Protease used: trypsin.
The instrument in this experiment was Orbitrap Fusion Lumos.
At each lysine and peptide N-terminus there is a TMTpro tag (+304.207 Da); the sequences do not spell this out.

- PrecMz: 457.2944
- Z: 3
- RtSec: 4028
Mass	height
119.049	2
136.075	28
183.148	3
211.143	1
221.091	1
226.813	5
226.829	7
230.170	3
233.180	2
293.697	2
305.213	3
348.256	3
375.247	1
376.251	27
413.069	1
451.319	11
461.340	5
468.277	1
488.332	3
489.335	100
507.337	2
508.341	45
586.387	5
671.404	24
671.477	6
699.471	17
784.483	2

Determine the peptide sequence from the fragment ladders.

At charge 3+, a precursor m/z of 457.2944 gives a neutral mass of 1368.861 Da.

y series, read from the C-terminus, beginning at water plus a proton (19.018):
y1 451.319: +432.301 = K(+304.21)
y2 508.341: +57.022 = G
y3 671.404: +163.063 = Y
y4 784.483: +113.079 = L/I
Beyond the last y ion, up to the whole peptide (MH+): 585.39 = a gap (residues unknown)

b ladder, read from the N-terminal end, beginning with a proton (1.007):
b1 376.251: +375.244 = A with the terminal +304.21
b2 489.335: +113.084 = L/I
b3 586.387: +97.052 = P
b4 699.471: +113.084 = L/I
Gap between the last b ion and the whole peptide (MH+, less water): 652.39 = a gap (residues unknown)

The spectrum matches ALPIYGK, whose calculated mass is 1368.863 Da. The mass differences alone cannot distinguish L from I.

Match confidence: 0.99
Fragment annotation: 136.075 is Imm-Y, 183.148 is internal-LP-CO, 211.143 is internal-LP, 221.091 is internal-YG, 305.213 is intact tag, 348.256 is a1, 376.251 is b1, 451.319 is y1, 461.340 is a2, 489.335 is b2, 508.341 is y2, 586.387 is b3, 671.404 is y3, 671.477 is a4, 699.471 is b4, 784.483 is y4